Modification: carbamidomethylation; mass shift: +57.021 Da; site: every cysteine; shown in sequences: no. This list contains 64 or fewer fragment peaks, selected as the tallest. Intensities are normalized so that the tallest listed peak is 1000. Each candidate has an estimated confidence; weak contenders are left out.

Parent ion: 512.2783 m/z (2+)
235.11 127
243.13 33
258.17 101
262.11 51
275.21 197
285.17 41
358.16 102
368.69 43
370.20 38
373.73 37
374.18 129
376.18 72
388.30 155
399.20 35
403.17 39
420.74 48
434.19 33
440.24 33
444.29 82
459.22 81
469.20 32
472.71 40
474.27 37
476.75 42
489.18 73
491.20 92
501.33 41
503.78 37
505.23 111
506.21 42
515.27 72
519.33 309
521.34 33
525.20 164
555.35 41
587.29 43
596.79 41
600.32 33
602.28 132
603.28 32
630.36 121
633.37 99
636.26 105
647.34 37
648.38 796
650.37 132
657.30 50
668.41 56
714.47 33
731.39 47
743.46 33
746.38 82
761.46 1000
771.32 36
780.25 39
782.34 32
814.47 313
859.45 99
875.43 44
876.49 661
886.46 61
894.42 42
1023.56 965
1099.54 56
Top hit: FDIEMIKK - 99%
PTMs: none
Molecular formula: C47H78N10O13S
Calculated mass: 1022.5471 Da
Explained intensity: 64%
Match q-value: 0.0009
Neutral mass: 1022.542 Da
Peptide ends: one end was not made by the enzyme
Order taken from the database: none
What each peak is: y2 (275.21) | y3 (388.30) | y4 (519.33) | y5 (648.38) | y6 (761.46) | y7 (876.49) | b3 (376.18) | b4 (505.23) | b5 (636.26) | y4-H2O (501.33) | y5-H2O (630.36) | y6-H2O (743.46) | b7-H2O (859.45) | a2 (235.11) | prec (1023.56) | int(DIE) (358.16) | int(IEM) (374.18)

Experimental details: Source species: Flavobacterium johnsoniae. Proteins were subjected to digestion with trypsin. MS/MS acquired on timsTOF Pro.